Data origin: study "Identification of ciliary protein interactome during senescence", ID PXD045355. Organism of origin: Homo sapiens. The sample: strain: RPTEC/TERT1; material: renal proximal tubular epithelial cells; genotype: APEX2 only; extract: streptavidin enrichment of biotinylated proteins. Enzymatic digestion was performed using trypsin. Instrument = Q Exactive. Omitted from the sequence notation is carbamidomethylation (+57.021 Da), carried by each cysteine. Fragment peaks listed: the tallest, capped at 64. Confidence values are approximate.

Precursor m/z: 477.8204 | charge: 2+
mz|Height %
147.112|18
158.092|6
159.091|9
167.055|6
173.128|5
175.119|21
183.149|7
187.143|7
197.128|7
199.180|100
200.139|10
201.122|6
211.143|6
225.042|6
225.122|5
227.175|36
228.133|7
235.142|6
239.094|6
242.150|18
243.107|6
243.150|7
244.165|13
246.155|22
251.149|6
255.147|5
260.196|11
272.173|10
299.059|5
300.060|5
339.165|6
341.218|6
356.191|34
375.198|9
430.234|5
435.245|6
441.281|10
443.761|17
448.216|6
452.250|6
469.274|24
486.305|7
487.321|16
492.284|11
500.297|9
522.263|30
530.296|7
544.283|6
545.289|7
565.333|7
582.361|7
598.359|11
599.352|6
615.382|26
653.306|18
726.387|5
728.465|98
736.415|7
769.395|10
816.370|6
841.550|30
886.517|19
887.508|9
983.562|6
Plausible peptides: {"ILLQNLLK": "80%", "ILIQNLIK": "15%"}
Peak identities for the leading candidate:
* 147.112 = y(1)
* 199.180 = a(2)
* 200.139 = internal-NL-CO
* 227.175 = b(2)
* 228.133 = internal-NL
* 242.150 = internal-LQ
* 243.107 = internal-QN
* 244.165 = y(4)²⁺
* 260.196 = y(2)
* 341.218 = internal-NLL
* 356.191 = internal-LQN
* 469.274 = internal-LLQN
* 487.321 = y(4)
* 565.333 = b(5)-NH3
* 582.361 = b(5)
* 598.359 = y(5)-NH3
* 615.382 = y(5)
* 728.465 = y(6)
* 841.550 = y(7)